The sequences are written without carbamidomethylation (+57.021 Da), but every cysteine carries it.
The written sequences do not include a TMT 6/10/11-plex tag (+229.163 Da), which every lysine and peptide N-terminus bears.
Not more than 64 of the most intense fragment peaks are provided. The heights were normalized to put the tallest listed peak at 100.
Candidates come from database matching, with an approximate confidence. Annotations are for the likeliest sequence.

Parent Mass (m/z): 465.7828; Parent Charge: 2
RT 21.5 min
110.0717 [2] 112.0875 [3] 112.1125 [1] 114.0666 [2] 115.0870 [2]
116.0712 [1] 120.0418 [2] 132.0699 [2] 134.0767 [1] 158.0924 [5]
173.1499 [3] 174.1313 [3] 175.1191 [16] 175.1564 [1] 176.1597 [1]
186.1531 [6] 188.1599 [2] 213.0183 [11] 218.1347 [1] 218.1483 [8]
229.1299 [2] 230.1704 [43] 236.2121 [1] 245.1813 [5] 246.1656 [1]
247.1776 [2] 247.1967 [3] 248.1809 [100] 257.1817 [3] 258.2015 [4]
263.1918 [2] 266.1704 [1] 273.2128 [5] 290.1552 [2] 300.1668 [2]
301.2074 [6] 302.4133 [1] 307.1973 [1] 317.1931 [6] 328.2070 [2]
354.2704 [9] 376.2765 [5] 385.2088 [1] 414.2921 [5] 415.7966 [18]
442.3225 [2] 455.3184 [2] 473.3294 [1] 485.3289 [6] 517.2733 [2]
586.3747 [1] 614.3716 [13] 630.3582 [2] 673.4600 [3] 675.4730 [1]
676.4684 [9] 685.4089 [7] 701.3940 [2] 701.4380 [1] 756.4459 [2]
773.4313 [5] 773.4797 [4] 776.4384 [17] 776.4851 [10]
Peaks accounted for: y_1 = 175.1191, y_3 = 317.1931, y_5 = 517.2733, y_6 = 630.3582, b_1 = 301.2074, b_2 = 414.2921, b_3 = 485.3289, b_4 = 614.3716, b_5 = 685.4089, b_6 = 756.4459, y_1-NH3 = 158.0924, y_2-NH3 = 229.1299, y_3-NH3 = 300.1668, a_1 = 273.2128, a_4 = 586.3747, Imm-R-NH3 = 112.0875, cleaved tag = 230.1704
Ranking:
  ALAEAAR - 99%
PTMs: only the fixed ones
Molecular formula: C37[13C]4H72N11[15N]O12
Error: +1.4 ppm
Bond coverage: 6 of 6
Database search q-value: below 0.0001
Organism: Synechococcus elongatus
Measured neutral mass: 929.551 Da

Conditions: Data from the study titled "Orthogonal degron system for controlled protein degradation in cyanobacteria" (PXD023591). Biological source: Synechococcus elongatus PCC 7942 = FACHB-805. Recorded for this sample: strain: PCC 7942; method: TMT labelling, nanoLC-MS/MS Q Exactive HF-X, HCD DDA; mixed conditions: uninduced, 2 h induced, 4 h induced degron system (3 replicates each). Enzymatic digestion was performed using trypsin.